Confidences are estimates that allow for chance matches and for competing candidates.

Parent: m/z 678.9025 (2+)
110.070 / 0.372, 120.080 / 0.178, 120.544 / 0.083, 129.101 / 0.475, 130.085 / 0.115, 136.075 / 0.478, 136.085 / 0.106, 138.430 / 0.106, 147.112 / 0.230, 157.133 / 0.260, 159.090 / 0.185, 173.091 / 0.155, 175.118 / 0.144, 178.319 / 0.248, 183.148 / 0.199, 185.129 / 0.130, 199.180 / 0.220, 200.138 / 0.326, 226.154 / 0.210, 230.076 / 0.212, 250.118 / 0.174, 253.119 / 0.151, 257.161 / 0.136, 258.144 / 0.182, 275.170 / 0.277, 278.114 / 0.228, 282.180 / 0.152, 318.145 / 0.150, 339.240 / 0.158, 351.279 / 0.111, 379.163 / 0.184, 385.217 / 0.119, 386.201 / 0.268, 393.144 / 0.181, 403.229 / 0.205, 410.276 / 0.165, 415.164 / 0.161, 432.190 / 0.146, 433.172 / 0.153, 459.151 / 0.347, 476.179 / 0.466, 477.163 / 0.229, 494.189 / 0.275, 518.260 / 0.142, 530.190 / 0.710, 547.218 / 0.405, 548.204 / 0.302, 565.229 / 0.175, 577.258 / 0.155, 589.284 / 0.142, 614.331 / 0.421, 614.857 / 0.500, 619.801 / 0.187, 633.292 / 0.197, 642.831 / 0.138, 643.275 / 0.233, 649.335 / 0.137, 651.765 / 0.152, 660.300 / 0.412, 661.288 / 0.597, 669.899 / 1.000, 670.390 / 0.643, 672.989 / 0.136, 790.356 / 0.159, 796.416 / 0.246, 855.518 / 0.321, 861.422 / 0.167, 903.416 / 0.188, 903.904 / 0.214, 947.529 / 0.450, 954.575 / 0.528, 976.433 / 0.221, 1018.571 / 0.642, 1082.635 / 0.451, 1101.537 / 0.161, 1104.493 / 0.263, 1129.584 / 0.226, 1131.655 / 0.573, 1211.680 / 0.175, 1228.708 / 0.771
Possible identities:
1) KPLAGFQLVQQK (prob. 0.99)
Calculated mass: 1355.7925 Da | Precursor mass error: -1.5 ppm | Share of listed intensity explained: 43% | Bond coverage: 8 of 11 | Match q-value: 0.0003 | Neutral mass: 1355.790 Da | Stretches of unproven order: G5-L8
Matched peaks: {"120.08": "imm. F", "129.10": "y1-H2O", "130.09": "y1-NH3", "147.11": "y1", "226.15": "b2", "257.16": "y2-H2O", "258.14": "y2-NH3", "275.17": "y2", "282.18": "PLA internal", "339.24": "b3", "385.22": "y3-H2O", "386.20": "y3-NH3", "403.23": "y3", "410.28": "b4", "614.33": "PLAGFQ internal", "614.86": "y11++", "669.90": "p-H2O++", "670.39": "p-NH3++", "855.52": "b8", "947.53": "y8", "954.58": "b9", "1018.57": "y9", "1082.64": "b10", "1131.66": "y10", "1211.68": "y11-NH3", "1228.71": "y11"}

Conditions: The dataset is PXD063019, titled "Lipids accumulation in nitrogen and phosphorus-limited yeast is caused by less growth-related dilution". The study's record names Yarrowia lipolytica and Rhodotorula toruloides. Experimental condition: strain: IFO0880; material: cells; method: label-free data-dependent acquisition, Orbitrap Fusion Lumos. Enzyme used for proteolysis: trypsin. Which fragmentation method? HCD.